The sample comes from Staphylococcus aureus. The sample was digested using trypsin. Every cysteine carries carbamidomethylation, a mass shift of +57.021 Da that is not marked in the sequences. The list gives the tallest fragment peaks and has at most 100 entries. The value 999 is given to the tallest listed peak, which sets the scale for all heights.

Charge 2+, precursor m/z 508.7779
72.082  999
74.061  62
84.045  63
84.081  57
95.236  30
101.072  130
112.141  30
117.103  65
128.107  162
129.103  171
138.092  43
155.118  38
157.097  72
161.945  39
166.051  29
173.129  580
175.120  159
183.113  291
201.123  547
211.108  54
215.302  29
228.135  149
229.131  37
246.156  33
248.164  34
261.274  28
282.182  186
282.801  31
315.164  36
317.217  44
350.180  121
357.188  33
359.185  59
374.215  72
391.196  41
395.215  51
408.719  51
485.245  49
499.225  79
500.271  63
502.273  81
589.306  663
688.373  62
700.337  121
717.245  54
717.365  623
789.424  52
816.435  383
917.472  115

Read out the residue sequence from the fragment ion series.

Precursor m/z 508.7779 at 2+ works out to 1015.541 Da neutral mass.

Series: y; read from: C-terminus; start: water plus a proton (19.018):
y1 175.120: +156.102 = R
y2 246.156: +71.036 = A
y3 374.215: +128.059 = Q
y4 502.273: +128.058 = Q
y5 589.306: +87.033 = S
y6 717.365: +128.059 = Q
y7 816.435: +99.070 = V
y8 917.472: +101.037 = T
How far from the last y ion to MH+? 99.08 = V

VTVQSQQAR is the matched peptide, and its calculated mass is 1015.541 Da.

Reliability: 0.99
Ion assignments:
- immonium V, 72.082
- immonium T, 74.061
- immonium Q-NH3, 84.045
- immonium Q, 101.072
- a2, 173.129
- y1, 175.120
- b2-H2O, 183.113
- b2, 201.123
- int. VQ, 228.135
- y2-NH3, 229.131
- y2, 246.156
- b3-H2O, 282.182
- int. VQS, 315.164
- y6-H2O(2+), 350.180
- y3-NH3, 357.188
- y6(2+), 359.185
- y3, 374.215
- y7(2+), 408.719
- y4-NH3, 485.245
- y4, 502.273
- y5, 589.306
- y6-NH3, 700.337
- y6, 717.365
- y7, 816.435
- y8, 917.472